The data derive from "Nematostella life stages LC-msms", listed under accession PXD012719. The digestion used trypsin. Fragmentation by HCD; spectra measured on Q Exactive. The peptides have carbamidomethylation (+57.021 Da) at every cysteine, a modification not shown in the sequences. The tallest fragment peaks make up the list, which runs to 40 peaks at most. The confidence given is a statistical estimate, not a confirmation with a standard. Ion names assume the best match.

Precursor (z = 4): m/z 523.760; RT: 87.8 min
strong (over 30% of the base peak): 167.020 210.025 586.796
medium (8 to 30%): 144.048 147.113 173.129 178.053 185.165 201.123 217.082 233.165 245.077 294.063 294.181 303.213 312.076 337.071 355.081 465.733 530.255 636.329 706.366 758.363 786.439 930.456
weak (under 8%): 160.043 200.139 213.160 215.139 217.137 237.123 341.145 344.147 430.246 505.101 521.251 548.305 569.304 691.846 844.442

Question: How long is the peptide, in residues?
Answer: The peptide has 18 residues.

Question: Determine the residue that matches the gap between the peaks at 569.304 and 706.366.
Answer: It works out to 137.062, which fits histidine (H) (residue mass 137.059).

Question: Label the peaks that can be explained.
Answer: y1 147.113, y2 294.181, y4 569.304, y5 706.366, y7 930.456, y7++ 465.733, y8++ 530.255, y9++ 586.796, y10++ 636.329, y12++ 758.363, y8-H2O++ 521.251, y11-H2O++ 691.846, int(DEV) 344.147

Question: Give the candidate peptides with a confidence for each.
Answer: IGTGFTDEVLESHHQFFK [0.99]

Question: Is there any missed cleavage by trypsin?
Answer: No.

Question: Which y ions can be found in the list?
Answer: y1, y2, y4, y5, y7, y8, y9, y10 and y12.